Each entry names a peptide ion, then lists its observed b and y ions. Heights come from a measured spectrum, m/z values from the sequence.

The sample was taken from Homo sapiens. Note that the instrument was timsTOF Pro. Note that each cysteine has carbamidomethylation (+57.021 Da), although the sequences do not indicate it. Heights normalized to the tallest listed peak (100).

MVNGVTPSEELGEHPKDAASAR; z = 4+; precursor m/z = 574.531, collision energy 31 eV
333.188 46 y3
359.696 50 y7^2
402.181 36 b4
404.225 33 y4
408.222 58 y8^2
475.262 42 y5
476.752 71 y9^2
501.249 48 b5
569.784 54 y11^2
590.289 60 y6
602.297 42 b6
626.326 46 y12^2
690.847 50 y13^2
718.384 38 y7
755.368 39 y14^2
798.884 55 y15^2
815.437 56 y8
847.411 100 y16^2
947.469 10 y18^2
952.496 41 y9
1138.560 23 y11

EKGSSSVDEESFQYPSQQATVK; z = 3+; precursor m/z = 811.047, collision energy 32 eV
347.229 49 y3
418.266 70 y4
429.738 71 y8^2
489.230 37 b5
511.269 50 y9^2
641.775 59 b12^2
674.383 77 y6
705.805 35 b13^2
761.415 37 y7
787.336 52 b14^2
790.358 14 b8
858.468 100 y8
879.379 34 b16^2
1015.471 52 y18^2
1021.531 40 y9
1048.443 30 b10
1135.475 44 b11
1410.602 11 b13

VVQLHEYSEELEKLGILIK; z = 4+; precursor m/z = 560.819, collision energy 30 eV
260.197 72 y2
327.203 83 b3
373.281 75 y3
392.786 94 y7^2
513.850 74 y9^2
543.386 75 y5
577.346 43 b5
578.371 87 y10^2
642.892 78 y11^2
656.471 66 y6
686.408 65 y12^2
706.388 100 b6
767.940 53 y13^2
784.565 23 y7
832.461 70 y14^2
869.452 80 b7
900.991 53 y15^2
913.608 49 y8
1214.569 34 b10

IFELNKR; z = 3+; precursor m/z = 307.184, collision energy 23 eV
265.674 90 y4^2
390.202 28 b3
403.730 69 y6^2
417.257 100 y3
530.341 60 y4
659.383 49 y5

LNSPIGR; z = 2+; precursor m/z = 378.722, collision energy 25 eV
228.134 24 b2
232.140 22 y2
345.224 30 y3
442.277 29 y4
529.309 53 y5
643.352 100 y6

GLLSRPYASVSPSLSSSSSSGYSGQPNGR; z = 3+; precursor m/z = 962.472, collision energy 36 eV
443.236 83 y4
527.330 50 b5
571.295 43 y5
658.354 50 b13^2
715.348 30 y7
878.411 40 y8
932.476 100 b19^2
935.433 17 y9
1022.465 47 y10
1109.497 48 y11
1131.616 42 b11
1428.785 45 b14

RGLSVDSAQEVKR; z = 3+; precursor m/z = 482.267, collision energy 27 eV
402.282 100 y3
414.246 68 b4
466.743 56 y8^2
513.314 69 b5
531.325 87 y4
628.341 95 b6
659.383 45 y5
715.373 72 b7
786.410 86 b8
817.453 58 y7
932.480 51 y8

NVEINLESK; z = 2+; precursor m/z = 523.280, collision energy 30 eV
234.145 42 y2
343.161 88 b3
363.187 88 y3
456.245 48 b4
476.271 8 y4
590.314 67 y5
703.398 87 y6
832.441 100 y7
931.509 21 y8

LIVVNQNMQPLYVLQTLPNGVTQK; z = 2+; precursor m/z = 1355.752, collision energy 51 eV
532.309 90 y5
743.405 82 y7
856.489 81 y8
912.497 73 b8
957.536 55 y9
1040.556 81 b9
1085.595 100 y10
1137.609 78 b10
1198.679 27 y11

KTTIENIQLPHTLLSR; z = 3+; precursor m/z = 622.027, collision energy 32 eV
230.150 29 b2
344.187 35 b6^2
363.716 13 y6^2
375.235 18 y3
412.243 33 y7^2
444.282 19 b4
464.759 35 b8^2
468.785 35 y8^2
488.319 18 y4
521.301 44 b9^2
532.814 30 y9^2
573.324 37 b5
589.356 45 y10^2
589.367 20 y5
638.356 44 b11^2
646.378 31 y11^2
687.367 35 b6
710.899 40 y12^2
726.426 24 y6
767.441 25 y13^2
800.451 16 b7
817.965 24 y14^2
823.478 100 y7
868.489 61 y15^2
928.510 18 b8
936.562 10 y8
1041.594 19 b9
1064.621 28 y9
1177.705 17 y10
1291.748 7 y11

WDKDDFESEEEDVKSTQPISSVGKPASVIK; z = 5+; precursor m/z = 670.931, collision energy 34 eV
260.197 39 y2
330.635 80 b5^2
404.169 46 b6^2
449.790 42 y9^2
493.306 58 y10^2
512.206 46 b8^2
536.822 100 y11^2
545.235 21 b4
614.387 4 y6
641.890 34 y13^2
660.262 37 b5
742.482 21 y7
799.504 41 y8
799.959 51 y16^2
807.331 37 b6
864.007 33 y17^2
898.572 27 y9
920.381 5 b15^2
936.373 35 b7
985.604 41 y10
1023.405 40 b8
1035.576 40 y20^2
1072.636 23 y11
1152.448 35 b9
1185.720 16 y12
1282.773 20 y13

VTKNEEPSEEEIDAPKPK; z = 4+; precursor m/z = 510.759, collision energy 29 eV
244.166 80 y2
469.313 46 y4
540.350 60 y5
572.304 96 b5
655.377 59 y6
768.461 100 y7
786.357 49 b14^2
897.504 62 y8
920.452 81 y16^2
1026.547 25 y9

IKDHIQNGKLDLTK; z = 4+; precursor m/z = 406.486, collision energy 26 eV
248.160 69 y2
361.245 74 y3
387.740 100 y7^2
476.271 67 y4
494.272 89 b4
589.356 88 y5
607.356 74 b5
717.451 76 y6
774.472 24 y7

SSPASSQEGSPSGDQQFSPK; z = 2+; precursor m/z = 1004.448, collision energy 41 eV
331.198 100 y3
849.410 67 y7
906.432 28 y8
918.380 79 b10
1090.516 70 y10
1234.570 62 y12